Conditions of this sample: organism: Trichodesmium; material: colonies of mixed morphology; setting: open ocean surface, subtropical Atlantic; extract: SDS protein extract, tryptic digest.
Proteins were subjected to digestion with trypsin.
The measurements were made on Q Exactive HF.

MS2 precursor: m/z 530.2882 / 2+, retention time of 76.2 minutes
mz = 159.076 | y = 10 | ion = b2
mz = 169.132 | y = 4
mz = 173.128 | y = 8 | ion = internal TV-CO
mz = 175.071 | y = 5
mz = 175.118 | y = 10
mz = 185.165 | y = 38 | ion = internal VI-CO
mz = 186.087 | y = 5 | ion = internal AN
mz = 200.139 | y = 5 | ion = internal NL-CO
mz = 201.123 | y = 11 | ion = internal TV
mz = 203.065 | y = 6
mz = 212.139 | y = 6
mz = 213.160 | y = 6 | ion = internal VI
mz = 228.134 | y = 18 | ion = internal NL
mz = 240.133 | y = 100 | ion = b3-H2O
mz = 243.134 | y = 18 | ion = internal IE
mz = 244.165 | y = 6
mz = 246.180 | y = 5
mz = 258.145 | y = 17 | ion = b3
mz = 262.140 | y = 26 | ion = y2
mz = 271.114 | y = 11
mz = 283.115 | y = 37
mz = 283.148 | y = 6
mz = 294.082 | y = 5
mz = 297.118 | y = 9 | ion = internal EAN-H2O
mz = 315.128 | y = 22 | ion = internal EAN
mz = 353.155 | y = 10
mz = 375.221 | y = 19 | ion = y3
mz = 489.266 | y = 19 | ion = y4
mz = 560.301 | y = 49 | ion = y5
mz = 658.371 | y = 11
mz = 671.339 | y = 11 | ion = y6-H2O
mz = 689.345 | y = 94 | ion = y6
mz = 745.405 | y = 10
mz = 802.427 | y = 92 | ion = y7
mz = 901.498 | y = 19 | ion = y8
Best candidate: GTVIEANLDK [secure, 99%]
Molecular formula: C45H78N12O17
Bond coverage: 7 of 9
Observed mass: 1058.562 Da